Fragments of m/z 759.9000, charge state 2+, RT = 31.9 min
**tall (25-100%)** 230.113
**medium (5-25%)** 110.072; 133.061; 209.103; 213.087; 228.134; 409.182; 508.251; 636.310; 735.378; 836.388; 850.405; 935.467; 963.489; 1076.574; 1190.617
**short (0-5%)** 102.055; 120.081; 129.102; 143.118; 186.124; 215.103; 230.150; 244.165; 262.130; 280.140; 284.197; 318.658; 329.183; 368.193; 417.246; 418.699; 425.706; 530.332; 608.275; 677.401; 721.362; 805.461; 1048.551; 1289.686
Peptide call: HAAEVQVDLINVPN
Confidence: very high
Calculated mass: 1517.7838 Da | Precursor error: +1.1 ppm | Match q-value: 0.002 | Observed mass: 1517.785 Da | Order taken from the database: H1-A2
Ions assigned: 102.055 (imm(E)) | 110.072 (imm(H)) | 133.061 (y1) | 209.103 (b2) | 213.087 (y2-NH3) | 215.103 (int. VD) | 228.134 (int. VQ) | 230.113 (y2) | 262.130 (b3-H2O) | 280.140 (b3) | 329.183 (y3) | 368.193 (b7++) | 409.182 (b4) | 425.706 (b8++) | 508.251 (b5) | 636.310 (b6) | 735.378 (b7) | 850.405 (b8) | 963.489 (b9) | 1076.574 (b10) | 1190.617 (b11) | 1289.686 (b12)

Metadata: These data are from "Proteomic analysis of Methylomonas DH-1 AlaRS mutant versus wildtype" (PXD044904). The biological material was derived from Methylomonas sp. The study asks why a single-point mutation (L219M) in alanyl-tRNA synthetase raises lactate tolerance in the methanotroph Methylomonas sp. DH-1. Whole-cell proteomes of strains carrying wild-type AlaRS or AlaRS L219M were compared under normal growth and lactate stress. Conditions of this sample: strain: DH-1; material: cells; medium: nitrate mineral salts medium with 20% methane. Digestion: trypsin. Setup: Q Exactive Plus, HCD.